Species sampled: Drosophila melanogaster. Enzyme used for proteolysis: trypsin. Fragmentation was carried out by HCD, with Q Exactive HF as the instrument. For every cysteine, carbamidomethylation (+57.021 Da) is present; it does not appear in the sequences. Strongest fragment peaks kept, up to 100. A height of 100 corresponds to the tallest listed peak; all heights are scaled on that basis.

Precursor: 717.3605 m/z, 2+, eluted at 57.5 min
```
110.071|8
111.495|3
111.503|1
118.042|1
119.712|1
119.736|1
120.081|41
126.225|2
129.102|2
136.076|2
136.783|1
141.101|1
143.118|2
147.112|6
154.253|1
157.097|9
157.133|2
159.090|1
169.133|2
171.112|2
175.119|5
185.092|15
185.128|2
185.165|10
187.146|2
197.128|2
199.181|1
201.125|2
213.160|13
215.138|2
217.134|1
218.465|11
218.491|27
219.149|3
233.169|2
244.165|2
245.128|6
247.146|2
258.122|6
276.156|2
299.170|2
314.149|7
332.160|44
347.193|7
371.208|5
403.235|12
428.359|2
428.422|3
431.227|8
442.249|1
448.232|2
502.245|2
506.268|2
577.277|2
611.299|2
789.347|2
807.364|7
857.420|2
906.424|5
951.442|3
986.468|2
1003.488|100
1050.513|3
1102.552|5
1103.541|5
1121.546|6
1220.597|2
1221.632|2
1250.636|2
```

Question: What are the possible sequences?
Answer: {"SPFVPVTEELCR": "99%"}

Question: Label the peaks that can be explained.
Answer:
1003.488  y8
332.160  b3
120.081  Imm-F
185.092  b2
403.235  a4
157.097  a2
431.227  b4
314.149  b3-H2O
807.364  y6
245.128  internal PF
175.119  y1
1102.552  y9
906.424  y7
201.125  internal VT
502.245  y8++
197.128  internal VP
577.277  y4
448.232  y3
169.133  internal VP-CO
789.347  y6-H2O
986.468  b9
217.134  internal PF-CO

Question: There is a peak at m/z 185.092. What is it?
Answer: At m/z 185.092 the ion is b2, which denotes the first 2 residues (SP), charge 1+.